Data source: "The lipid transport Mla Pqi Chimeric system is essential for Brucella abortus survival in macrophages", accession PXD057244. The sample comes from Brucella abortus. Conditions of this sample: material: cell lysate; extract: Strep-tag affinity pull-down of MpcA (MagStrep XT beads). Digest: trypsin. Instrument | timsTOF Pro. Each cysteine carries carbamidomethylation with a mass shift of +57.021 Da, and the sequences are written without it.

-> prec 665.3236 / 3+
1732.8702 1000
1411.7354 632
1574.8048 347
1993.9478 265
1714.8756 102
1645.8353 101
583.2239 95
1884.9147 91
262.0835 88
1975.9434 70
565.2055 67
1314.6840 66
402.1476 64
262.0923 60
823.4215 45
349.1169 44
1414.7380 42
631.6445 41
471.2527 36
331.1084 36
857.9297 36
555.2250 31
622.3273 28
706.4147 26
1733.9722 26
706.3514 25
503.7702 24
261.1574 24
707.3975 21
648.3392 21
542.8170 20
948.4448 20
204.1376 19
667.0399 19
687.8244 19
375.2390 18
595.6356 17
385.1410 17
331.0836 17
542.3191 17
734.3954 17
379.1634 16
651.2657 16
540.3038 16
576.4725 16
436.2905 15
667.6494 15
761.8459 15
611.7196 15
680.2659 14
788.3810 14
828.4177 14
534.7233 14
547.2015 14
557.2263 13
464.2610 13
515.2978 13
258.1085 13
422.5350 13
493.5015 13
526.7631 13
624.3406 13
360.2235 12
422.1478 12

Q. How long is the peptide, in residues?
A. 18 residues.

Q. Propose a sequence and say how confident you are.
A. TCSAYPACRPEVELVGGK
Assignment confidence: 0.99
Other possibilities: none

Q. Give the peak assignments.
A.
* 204.14 = y2
* 261.16 = y3
* 262.08 = b2
* 331.11 = b3-18
* 349.12 = b3
* 360.22 = y4
* 402.15 = b4-18
* 464.26 = y9^2+
* 542.32 = y10^2+
* 542.82 = y10^2+ 13C
* 555.23 = a5
* 565.21 = b5-18
* 583.22 = b5
* 622.33 = y11^2+
* 680.27 = b6
* 823.42 = y15^2+
* 857.93 = y16-18^2+
* 1314.68 = y12
* 1411.74 = y13
* 1574.80 = y14
* 1645.84 = y15
* 1714.88 = y16-18
* 1732.87 = y16
* 1993.95 = precursor